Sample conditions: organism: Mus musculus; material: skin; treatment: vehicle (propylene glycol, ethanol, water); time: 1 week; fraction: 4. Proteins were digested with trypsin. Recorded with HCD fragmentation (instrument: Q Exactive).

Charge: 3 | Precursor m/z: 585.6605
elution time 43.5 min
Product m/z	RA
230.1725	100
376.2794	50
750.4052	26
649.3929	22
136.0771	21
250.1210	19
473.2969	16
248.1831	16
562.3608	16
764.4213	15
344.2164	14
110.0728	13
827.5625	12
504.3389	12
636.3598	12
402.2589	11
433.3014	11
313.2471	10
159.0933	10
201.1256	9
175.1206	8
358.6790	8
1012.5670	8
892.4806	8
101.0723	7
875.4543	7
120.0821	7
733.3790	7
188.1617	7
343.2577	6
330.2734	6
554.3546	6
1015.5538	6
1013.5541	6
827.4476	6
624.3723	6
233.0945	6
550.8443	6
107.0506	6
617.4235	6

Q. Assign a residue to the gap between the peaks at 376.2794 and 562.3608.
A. It works out to 186.0814, which fits tryptophan (W) (residue mass 186.0793).

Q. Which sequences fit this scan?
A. NYK[TMT6plex]DIQDSWK[TMT6plex] - 0.99

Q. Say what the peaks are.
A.
y1 376.2794
y2 562.3608
y3 649.3929
y4 764.4213
y5 892.4806
b4 750.4052
y5-NH3 875.4543
b4-NH3 733.3790
a2 250.1210
internal-YK[TMT6plex]D 636.3598
imm. Q 101.0723
imm. Y 136.0771
imm. W 159.0933
tag ion 230.1725

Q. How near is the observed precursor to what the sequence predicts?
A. Against the calculated m/z of 585.6541, the error is +10.9 ppm.

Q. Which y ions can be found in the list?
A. y1, y2, y3, y4 and y5.